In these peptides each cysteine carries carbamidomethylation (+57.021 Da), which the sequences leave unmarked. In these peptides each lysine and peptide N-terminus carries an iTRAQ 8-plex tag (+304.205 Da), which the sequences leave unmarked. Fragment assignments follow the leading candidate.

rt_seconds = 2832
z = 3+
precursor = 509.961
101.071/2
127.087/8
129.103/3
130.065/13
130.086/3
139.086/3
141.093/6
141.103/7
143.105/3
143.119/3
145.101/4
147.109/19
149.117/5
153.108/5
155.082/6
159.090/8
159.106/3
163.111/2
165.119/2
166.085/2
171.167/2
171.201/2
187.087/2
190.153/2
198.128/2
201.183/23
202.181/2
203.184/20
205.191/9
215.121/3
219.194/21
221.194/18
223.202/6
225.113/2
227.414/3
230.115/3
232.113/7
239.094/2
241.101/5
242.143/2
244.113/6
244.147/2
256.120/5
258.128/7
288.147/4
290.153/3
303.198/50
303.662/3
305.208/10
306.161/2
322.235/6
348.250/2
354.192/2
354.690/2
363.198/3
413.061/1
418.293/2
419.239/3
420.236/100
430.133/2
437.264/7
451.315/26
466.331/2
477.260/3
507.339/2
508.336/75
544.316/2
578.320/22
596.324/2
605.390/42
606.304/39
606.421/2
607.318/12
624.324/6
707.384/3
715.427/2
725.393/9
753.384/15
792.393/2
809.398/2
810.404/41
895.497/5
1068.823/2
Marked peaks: y1 at 451.315, y2 at 508.336, y3 at 605.390, y3(2+) at 303.198, b1 at 420.236, b3 at 753.384, b4 at 810.404, b4-18 at 792.393, a2 at 578.320, a3 at 725.393, int PG-28 at 127.087, int PG at 155.082, immonium W at 159.090, whole tag at 305.208
Proposed peptides:
1) DWFGLPGK: 0.99
Theoretical neutral mass: 1526.8707 Da
Backbone bonds with an ion: 6 of 7
Precursor neutral mass: 1526.861 Da
Residues the ladder does not order: W2-F3

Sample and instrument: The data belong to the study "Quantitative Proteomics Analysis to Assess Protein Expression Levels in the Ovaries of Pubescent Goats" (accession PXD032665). The sample was prepared from Capra hircus. Sample details: strain: Anhui white goat; material: ovary; itraq mix: prepubertal and pubertal ovaries. Digestion: trypsin. Acquired on Q Exactive HF.